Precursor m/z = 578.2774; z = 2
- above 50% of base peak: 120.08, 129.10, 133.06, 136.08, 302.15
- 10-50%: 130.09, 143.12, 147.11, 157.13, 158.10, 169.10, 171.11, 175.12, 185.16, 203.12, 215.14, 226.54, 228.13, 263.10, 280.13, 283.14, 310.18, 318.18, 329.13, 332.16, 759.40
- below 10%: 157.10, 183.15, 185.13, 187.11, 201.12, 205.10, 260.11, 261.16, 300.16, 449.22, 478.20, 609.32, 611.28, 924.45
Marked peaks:
133.06 → y1+
280.13 → y2+
611.28 → y5+
171.11 → b2+
263.10 → y2-NH3+
143.12 → a2+
169.10 → internal-PA
215.14 → internal-IT
329.13 → internal-C[Carbamidomethyl]PA
332.16 → internal-PAY
120.08 → imm(F)
136.08 → imm(Y)
Match: AVITC[Carbamidomethyl]PAYFN - 0.60 or something else - 0.40
Neutral mass: 1154.540 Da

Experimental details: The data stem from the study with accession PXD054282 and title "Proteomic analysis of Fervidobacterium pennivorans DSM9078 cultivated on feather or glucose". The biological source of the sample is Fervidobacterium pennivorans DSM 9078. Conditions of this sample: strain: DSM 9078; genome: CP003260. Cleavage enzyme: trypsin. Measurements were performed with Orbitrap Exploris 480 as the instrument.